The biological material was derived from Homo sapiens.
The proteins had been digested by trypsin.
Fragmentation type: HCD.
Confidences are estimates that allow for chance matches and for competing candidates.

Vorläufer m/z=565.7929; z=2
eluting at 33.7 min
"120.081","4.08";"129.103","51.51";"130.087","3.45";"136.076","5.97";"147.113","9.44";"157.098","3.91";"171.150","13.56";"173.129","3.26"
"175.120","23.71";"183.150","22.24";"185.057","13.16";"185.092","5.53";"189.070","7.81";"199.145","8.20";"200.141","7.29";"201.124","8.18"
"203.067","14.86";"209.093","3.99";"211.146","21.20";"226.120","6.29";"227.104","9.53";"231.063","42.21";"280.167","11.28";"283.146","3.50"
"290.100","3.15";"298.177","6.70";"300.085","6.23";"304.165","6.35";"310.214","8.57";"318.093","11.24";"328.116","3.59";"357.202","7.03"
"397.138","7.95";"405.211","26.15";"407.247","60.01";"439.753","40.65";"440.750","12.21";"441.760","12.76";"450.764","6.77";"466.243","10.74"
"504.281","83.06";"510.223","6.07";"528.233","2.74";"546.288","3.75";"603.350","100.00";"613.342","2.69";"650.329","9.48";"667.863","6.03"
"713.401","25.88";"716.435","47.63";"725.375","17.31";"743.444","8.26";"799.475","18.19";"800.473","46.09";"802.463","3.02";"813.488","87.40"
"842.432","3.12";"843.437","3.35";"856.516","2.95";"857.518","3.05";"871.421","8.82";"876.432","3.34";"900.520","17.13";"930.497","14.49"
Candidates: {"DDSPLVVTER": "firm, 99%"}
Chemical formula: C47H79N13O19
Calculated monoisotopic mass: 1129.5615 Da
Precursor error: +8.6 ppm
Bonds covered: 8 of 9
Species: Homo sapiens
Order taken from the database: none
Fragment ions: internal SP-CO (157.098) | internal VV-CO (171.150) | internal VT-CO (173.129) | y1+ (175.120) | internal PL-CO (183.150) | internal SP (185.092) | internal VV (199.145) | internal VT (201.124) | a2+ (203.067) | internal PL (211.146) | b2+ (231.063) | internal SPL-H2O (280.167) | a3+ (290.100) | internal SPL (298.177) | b3-H2O+ (300.085) | y2+ (304.165) | internal PLV (310.214) | b3+ (318.093) | b4-H2O+ (397.138) | y3+ (405.211) | y7++ (407.247) | y8-H2O++ (441.760) | y8++ (450.764) | y4+ (504.281) | b5-H2O+ (510.223) | b5+ (528.233) | y5+ (603.350) | y6+ (716.435) | y7+ (813.488) | y8+ (900.520)